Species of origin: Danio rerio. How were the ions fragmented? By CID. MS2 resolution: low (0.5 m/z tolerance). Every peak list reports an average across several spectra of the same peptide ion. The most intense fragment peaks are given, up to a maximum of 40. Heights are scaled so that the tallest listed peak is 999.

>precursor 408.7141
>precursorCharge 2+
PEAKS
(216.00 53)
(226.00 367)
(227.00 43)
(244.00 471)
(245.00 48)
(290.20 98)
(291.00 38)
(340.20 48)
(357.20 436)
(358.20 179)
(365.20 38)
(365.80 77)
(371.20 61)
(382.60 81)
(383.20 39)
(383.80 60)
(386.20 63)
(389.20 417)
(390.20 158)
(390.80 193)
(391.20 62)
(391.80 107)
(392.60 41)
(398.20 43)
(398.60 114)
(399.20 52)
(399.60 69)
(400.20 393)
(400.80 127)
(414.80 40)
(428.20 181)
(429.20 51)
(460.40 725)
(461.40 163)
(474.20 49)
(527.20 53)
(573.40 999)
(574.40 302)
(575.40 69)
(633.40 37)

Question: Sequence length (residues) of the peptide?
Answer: Number of residues: 7.

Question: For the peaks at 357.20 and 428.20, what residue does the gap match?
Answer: The gap equals 71.00 and corresponds to alanine (A), which has a residue mass of 71.04.

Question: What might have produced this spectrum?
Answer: NELAVDR
Posterior probability: 95%

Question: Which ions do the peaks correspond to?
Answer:
y(2): 290.20
y(3): 389.20
y(4): 460.40
y(5): 573.40
b(2): 244.00
b(3): 357.20
b(4): 428.20
y(3)-18: 371.20
b(3)-17: 340.20
b(4) M+1: 429.20
y(4) M+1: 461.40
y(5) M+1: 574.40

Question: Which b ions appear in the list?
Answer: b2, b3 and b4.